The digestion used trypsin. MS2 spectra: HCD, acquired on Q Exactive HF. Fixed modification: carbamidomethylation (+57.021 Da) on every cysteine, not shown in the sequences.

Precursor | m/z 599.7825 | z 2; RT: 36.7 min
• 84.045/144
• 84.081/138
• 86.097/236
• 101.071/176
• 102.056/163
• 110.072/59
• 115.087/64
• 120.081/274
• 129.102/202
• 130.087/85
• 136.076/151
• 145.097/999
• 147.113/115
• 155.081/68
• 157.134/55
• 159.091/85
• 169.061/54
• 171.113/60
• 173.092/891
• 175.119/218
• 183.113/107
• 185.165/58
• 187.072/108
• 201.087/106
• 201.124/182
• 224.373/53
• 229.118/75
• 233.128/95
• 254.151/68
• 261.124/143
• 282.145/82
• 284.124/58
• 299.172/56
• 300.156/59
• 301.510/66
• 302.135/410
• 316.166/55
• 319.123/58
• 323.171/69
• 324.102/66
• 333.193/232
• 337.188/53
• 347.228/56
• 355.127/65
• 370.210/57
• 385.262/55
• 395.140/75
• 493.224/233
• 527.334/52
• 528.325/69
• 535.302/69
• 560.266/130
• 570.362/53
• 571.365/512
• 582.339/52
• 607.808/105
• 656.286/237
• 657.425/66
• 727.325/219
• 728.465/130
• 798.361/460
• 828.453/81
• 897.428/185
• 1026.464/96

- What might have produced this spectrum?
  - TAEVAAYCWK [99%]

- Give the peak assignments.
  a2 = 145.097, b2 = 173.092, y6 = 798.361, b3 = 302.135, y4 = 656.286, y3 = 493.224, y2 = 333.193, y5 = 727.325, y1-H2O = 129.102, y7 = 897.428, int(EV-CO) = 201.124, immonium E = 102.056, immonium Y = 136.076, immonium E-H2O = 84.045, immonium K-NH3 = 84.081, y1 = 147.113, int(AE) = 201.087, y8 = 1026.464, immonium W = 159.091, y1-NH3 = 130.087, int(AEV-H2O) = 282.145, int(AYC) = 395.140, int(EV) = 229.118, b2-H2O = 155.081, int(YC) = 324.102, int(VA) = 171.113, int(AEV) = 300.156, b3-H2O = 284.124, y2-NH3 = 316.166

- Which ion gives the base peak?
  m/z 145.097, ion a2, the first 2 residues (TA), charge 1+, minus CO.

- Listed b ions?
  b2 and b3.